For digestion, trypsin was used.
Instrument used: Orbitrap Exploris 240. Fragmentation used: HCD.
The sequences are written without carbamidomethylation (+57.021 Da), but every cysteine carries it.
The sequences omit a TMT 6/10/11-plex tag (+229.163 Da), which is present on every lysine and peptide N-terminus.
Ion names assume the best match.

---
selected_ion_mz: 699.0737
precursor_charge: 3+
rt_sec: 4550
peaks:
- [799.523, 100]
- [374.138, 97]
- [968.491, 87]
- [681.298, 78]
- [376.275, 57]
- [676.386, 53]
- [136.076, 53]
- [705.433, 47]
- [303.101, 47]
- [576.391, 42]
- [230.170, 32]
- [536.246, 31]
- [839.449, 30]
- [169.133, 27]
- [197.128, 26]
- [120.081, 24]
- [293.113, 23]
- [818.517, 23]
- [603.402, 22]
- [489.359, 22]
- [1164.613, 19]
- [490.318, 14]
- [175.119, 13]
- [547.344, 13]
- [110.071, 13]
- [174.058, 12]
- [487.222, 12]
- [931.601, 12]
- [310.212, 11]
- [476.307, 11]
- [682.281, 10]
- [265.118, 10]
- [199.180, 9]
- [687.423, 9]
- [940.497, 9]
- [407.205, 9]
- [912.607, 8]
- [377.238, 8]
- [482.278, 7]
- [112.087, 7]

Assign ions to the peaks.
{"376.275": "y1 +K", "489.359": "y2 +L", "576.391": "y3 +S", "705.433": "y4 +E", "818.517": "y5 +I", "931.601": "y6 +L", "377.238": "b1 +F", "476.307": "b2 +V", "547.344": "b3 +A", "676.386": "b4 +E", "839.449": "b5 +Y", "968.491": "b6 +E", "1164.613": "b8 +PV", "687.423": "y4-H2O", "940.497": "a6", "169.133": "int PV-CO", "197.128": "int PV", "265.118": "int EY-CO", "293.113": "int EY", "310.212": "int PVL", "120.081": "imm. F", "136.076": "imm. Y", "230.170": "whole tag"}

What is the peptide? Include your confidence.
FVAEYEPVLIESLK
Probability correct: 99%

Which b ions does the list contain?
b1, b2, b3, b4, b5, b6 and b8.

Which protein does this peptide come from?
Proactivator polypeptide-like 1 (Psapl1, Q8C1C1), residues 442 to 455.